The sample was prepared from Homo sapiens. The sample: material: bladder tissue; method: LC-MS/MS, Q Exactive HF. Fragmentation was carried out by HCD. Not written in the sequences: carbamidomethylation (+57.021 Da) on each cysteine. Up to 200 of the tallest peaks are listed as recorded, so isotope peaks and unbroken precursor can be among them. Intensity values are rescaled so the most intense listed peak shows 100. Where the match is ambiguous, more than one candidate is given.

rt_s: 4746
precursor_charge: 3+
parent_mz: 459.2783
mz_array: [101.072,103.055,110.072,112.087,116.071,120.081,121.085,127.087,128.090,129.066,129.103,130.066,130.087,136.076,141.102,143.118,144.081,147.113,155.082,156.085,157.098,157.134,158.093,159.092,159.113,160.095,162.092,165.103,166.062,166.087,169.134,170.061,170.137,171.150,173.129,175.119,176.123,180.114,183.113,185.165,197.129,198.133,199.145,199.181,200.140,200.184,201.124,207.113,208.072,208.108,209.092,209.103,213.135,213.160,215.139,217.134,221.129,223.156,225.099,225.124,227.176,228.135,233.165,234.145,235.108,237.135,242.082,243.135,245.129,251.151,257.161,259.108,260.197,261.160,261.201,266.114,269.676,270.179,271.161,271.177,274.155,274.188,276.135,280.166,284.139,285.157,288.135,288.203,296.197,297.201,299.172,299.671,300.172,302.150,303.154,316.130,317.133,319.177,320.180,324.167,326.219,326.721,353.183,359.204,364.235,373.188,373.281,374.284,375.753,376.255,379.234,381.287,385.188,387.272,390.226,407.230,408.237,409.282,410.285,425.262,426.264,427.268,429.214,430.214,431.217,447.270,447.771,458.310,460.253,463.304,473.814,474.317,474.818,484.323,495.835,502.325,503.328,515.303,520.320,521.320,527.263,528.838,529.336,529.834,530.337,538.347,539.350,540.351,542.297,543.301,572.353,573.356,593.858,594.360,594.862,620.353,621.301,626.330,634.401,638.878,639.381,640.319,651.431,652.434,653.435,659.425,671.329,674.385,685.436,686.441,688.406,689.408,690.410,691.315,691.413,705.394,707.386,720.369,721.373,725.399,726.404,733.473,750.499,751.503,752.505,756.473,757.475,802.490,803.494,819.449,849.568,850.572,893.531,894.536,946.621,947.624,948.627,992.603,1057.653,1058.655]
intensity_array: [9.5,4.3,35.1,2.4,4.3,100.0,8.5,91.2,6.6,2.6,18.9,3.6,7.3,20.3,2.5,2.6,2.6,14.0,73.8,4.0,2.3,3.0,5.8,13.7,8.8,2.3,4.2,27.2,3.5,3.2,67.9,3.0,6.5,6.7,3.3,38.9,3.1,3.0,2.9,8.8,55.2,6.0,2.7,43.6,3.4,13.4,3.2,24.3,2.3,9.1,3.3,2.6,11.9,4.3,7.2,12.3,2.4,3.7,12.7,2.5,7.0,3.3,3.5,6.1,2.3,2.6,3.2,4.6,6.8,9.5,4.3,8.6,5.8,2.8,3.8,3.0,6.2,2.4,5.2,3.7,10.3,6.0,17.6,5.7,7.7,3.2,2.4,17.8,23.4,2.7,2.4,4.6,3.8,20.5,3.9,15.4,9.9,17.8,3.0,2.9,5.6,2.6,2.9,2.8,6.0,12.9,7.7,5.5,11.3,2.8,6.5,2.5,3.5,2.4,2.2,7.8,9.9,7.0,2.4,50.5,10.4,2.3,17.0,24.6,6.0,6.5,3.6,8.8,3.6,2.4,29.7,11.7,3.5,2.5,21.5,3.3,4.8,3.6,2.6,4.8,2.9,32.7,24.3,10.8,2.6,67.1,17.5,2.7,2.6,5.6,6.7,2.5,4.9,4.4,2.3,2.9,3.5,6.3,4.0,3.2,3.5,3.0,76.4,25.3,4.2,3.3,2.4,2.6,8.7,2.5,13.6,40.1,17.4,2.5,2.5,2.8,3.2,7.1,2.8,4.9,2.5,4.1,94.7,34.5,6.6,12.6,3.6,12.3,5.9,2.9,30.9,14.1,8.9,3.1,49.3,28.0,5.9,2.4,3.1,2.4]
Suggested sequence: GPFQPVVLLHIR
Certainty: secure
Formula: C66H106N18O14
Share of listed intensity explained: 66%
Backbone bonds with an ion: 10 of 11
Source protein: Serine/threonine-protein phosphatase 2A 56 kDa regulatory subunit gamma isoform (PPP2R5C, Q13362)
Precursor neutral mass: 1374.813 Da
Peak identities: 120.08: imm. F | 750.50: y6+ | 127.09: a2+ | 651.43: y5+ | 155.08: b2+ | 169.13: internal PV-CO | 538.35: y4+ | 197.13: internal PV | 425.26: y3+ | 946.62: y8+ | 199.18: internal LL-CO | 175.12: y1+ | 110.07: imm. H | 751.50: y6+ isotope | 849.57: y7+ | 473.81: y8++ | 947.62: y8+ isotope | 652.43: y5+ isotope | 430.21: b4+ | 296.20: internal PVV | 302.15: b3+ | 288.20: y2+ | 276.14: internal FQ | 539.35: y4+ isotope | 850.57: y7+ isotope | 200.18: internal LL-CO isotope | 373.19: internal PFQ | 217.13: internal PF-CO | 213.14: y3++ | 474.32: y8++ isotope | 375.75: y6++ | 426.26: y3+ isotope | 274.16: a3+ | 408.24: y3-NH3+ | 251.15: internal LH | 101.07: imm. Q | 185.17: internal VL-CO | 121.09: imm. F isotope | 284.14: b3-H2O+ | 409.28: internal PVVL | 227.18: internal LL | 245.13: internal PF | 171.15: internal VV-CO | 752.51: y6+ 2nd isotope | 128.09: a2+ isotope | 170.14: internal PV-CO isotope | 626.33: b6+ | 269.68: y4++ | 431.22: b4+ isotope | 364.24: internal LLH | 198.13: internal PV isotope | 948.63: y8+ 2nd isotope | 158.09: y1-NH3+ | 326.22: y5++ | 725.40: b7+ | 521.32: y4-NH3+ | 213.16: internal VL | 653.44: y5+ 2nd isotope | 733.47: y6-NH3+ | 634.40: y5-NH3+ | 156.09: b2+ isotope | 303.15: b3+ isotope | 223.16: internal LH-CO | 271.18: y2-NH3+ | 474.82: y8++ 2nd isotope | 659.43: internal PVVLLH | 707.39: b7-H2O+ | 1057.65: y9-NH3+ | 176.12: y1+ isotope | 527.26: b5+ | 376.26: y6++ isotope | 540.35: y4+ 2nd isotope | 199.15: internal VV | 297.20: internal PVV isotope | 326.72: y5++ isotope | 726.40: b7+ isotope | 463.30: internal VLLH | 112.09: imm. R-NH3 | 270.18: y4++ isotope | 1058.66: y9-NH3+ isotope | 410.29: internal PVVL isotope | 427.27: y3+ 2nd isotope